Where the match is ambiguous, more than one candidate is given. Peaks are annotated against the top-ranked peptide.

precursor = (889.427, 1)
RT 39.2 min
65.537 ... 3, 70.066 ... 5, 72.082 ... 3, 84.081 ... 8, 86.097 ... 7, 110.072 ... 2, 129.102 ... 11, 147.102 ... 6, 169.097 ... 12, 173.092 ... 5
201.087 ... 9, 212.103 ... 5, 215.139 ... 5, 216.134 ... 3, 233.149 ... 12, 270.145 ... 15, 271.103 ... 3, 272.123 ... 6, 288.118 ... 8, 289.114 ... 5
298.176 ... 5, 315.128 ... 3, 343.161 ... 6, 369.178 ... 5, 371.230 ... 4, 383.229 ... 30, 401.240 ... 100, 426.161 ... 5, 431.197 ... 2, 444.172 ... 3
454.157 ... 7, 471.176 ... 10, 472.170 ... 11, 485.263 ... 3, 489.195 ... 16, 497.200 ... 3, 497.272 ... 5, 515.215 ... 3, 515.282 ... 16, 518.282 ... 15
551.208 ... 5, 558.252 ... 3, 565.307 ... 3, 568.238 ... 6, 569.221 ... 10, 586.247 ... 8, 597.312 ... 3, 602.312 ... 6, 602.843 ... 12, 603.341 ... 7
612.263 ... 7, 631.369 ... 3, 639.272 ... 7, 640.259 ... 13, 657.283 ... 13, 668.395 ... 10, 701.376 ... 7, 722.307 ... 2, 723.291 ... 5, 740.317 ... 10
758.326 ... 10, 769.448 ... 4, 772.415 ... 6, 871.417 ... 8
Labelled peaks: 233.149 is y2, 401.240 is y4, 515.282 is y5, 602.312 is y6, 201.087 is b2, 288.118 is b3, 489.195 is b5, 586.247 is b6, 657.283 is b7, 758.326 is b8, 215.139 is y2-H2O, 383.229 is y4-H2O, 497.272 is y5-H2O, 472.170 is b5-NH3, 568.238 is b6-H2O, 569.221 is b6-NH3, 639.272 is b7-H2O, 640.259 is b7-NH3, 740.317 is b8-H2O, 173.092 is a2, 558.252 is a6, 871.417 is precursor-H2O, 169.097 is internal PA, 212.103 is internal NP, 270.145 is internal PAT, 271.103 is internal SSN-H2O, 289.114 is internal SSN, 70.066 is imm(P), 86.097 is imm(L/I)
Proposed sequence: AESSNPATL
Match probability: 99%
Calculated monoisotopic mass: 888.4189 Da
Share of listed intensity explained: 66%
Backbone bonds with an ion: 7 of 8
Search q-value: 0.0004
Protein match: Plakophilin-4 (PKP4, Q99569)
Protein positions: 835-843
Order not shown by the fragments: A1-E2

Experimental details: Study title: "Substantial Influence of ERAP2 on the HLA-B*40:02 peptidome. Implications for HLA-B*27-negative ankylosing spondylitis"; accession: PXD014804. Organism(s): Homo sapiens. The study asks how the aminopeptidase ERAP2 shapes the peptide repertoire presented by HLA-B*40:02, an MHC class I allele linked to ankylosing spondylitis. HLA-B*40:02-bound peptides from wild-type and CRISPR ERAP2-knockout C1R-B*40:02 transfectant cells were compared by label-free quantitative LC-MS/MS, with three independent preparations per cell line. Experimental condition: strain: HMy2.C1R transfected with HLA-B*40:02; material: B lymphoblastoid cells; extract: HLA class I-bound peptides (W6/32 immunoaffinity, acid elution). These peptides were analyzed without prior protease digestion. Fragment spectra were generated by HCD and measured on Q Exactive.